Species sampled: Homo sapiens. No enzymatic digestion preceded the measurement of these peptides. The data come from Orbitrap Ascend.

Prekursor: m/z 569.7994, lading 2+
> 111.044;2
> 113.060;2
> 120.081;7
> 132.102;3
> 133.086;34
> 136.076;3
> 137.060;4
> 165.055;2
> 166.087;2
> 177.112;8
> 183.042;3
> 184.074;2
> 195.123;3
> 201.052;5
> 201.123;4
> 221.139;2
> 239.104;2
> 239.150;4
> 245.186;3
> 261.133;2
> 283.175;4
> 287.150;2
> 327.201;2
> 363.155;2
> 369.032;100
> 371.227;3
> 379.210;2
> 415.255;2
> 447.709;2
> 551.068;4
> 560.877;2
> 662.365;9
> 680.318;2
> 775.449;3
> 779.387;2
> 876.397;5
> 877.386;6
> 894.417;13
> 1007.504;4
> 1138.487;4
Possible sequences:
  QHLWDVDLL	99%
Molecular formula: C53H79N13O15
Theoretical neutral mass: 1137.5819 Da
Cleavages seen: 5 of 8
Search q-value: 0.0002
Measured neutral mass: 1137.584 Da
Stretches of unproven order: Q1-L3, W4-D5
Fragment assignments:
b7: 894.417
b7-NH3: 877.386
b7-H2O: 876.397
b8: 1007.504
y2: 245.186
y1: 132.102
b5: 680.318
b7 2+: 447.709
b6: 779.387
b3: 379.210